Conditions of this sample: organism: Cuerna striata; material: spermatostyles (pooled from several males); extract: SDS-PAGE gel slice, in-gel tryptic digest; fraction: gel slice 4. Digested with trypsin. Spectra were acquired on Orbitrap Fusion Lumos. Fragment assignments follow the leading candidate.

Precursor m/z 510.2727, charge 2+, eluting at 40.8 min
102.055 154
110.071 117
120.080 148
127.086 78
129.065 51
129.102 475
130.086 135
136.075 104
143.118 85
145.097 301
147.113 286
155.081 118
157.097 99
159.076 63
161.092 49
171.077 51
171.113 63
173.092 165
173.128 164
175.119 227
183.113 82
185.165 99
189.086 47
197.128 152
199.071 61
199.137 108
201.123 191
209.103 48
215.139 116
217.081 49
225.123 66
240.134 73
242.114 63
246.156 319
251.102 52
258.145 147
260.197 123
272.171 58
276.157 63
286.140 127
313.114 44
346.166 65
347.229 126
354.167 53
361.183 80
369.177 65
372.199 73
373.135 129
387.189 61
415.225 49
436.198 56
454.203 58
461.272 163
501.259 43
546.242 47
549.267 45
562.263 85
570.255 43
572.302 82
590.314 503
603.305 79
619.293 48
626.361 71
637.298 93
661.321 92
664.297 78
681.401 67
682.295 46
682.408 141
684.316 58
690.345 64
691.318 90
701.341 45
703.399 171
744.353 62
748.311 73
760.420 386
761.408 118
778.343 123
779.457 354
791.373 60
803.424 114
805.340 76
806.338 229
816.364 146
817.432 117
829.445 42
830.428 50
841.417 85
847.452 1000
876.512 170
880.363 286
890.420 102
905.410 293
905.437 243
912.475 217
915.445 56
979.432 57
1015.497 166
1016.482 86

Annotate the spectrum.
- y1, 147.113
- y2, 260.197
- y3, 347.229
- y4, 461.272
- y5, 590.314
- y6, 703.399
- y7, 760.420
- y8, 847.452
- b2, 173.092
- y1-H2O, 129.102
- y1-NH3, 130.086
- y5-H2O, 572.302
- y7-NH3^2, 372.199
- y8-H2O, 829.445
- y8-NH3, 830.428
- y8-H2O^2, 415.225
- b2-H2O, 155.081
- b3-H2O, 242.114
- a2, 145.097
- int(SGI-H2O), 240.134
- int(SGI), 258.145
- int(SGIE), 387.189
- immonium E, 102.055

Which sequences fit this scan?
1) ATSGIENSLK	99%

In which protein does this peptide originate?
3-hydroxyacyl-CoA dehydrogenase (g.25892, A0A1B6FJH3, Cuerna arida), residues 61 to 70 (shared; other genes: 1).